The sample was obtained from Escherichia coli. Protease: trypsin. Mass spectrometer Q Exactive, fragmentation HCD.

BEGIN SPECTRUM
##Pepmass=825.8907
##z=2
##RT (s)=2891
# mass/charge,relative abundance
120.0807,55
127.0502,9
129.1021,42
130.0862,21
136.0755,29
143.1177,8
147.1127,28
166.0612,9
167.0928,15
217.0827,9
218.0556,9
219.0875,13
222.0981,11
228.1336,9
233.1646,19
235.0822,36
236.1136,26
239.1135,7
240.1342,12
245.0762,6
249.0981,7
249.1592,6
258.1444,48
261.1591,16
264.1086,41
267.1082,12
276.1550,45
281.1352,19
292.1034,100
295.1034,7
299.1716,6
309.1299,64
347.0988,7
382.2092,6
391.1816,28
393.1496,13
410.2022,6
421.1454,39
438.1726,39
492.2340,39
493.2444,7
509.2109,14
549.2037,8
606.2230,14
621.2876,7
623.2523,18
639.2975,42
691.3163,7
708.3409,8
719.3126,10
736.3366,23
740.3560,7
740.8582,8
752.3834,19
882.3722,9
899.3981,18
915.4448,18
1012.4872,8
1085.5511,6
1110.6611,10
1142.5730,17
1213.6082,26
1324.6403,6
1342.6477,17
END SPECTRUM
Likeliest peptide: [+57.0215]-NHEAGGIYLFTDEK
Estimated confidence: 60%
Alternatives: NH[+57.0215]EAGGIYLFTDEK (20%); another sequence or form (20%)
Positional isomers that this scan does not fully resolve.
What each peak is under the best match: 120.0807 -> imm F; 129.1021 -> y1-H2O; 130.0862 -> y1-NH3; 136.0755 -> imm Y; 147.1127 -> y1; 217.0827 -> internal TD; 228.1336 -> internal GGI; 233.1646 -> internal LF-CO; 239.1135 -> internal HE-CO; 245.0762 -> internal DE; 249.0981 -> internal HE-H2O; 258.1444 -> y2-H2O; 261.1591 -> internal LF; 267.1082 -> internal HE; 276.1550 -> y2; 281.1352 -> a2; 292.1034 -> b2-NH3; 299.1716 -> internal AGGI; 309.1299 -> b2; 391.1816 -> y3; 421.1454 -> b3-NH3; 438.1726 -> b3; 492.2340 -> y4; 509.2109 -> b4; 549.2037 -> b5-NH3; 606.2230 -> b6-NH3; 621.2876 -> y5-H2O; 623.2523 -> b6; 639.2975 -> y5; 708.3409 -> a7; 719.3126 -> b7-NH3; 736.3366 -> b7; 740.3560 -> y13(2+); 740.8582 -> y13(2+)+i; 752.3834 -> y6; 882.3722 -> b8-NH3; 899.3981 -> b8; 915.4448 -> y7; 1012.4872 -> b9; 1085.5511 -> y9; 1142.5730 -> y10; 1213.6082 -> y11; 1324.6403 -> y12-H2O; 1342.6477 -> y12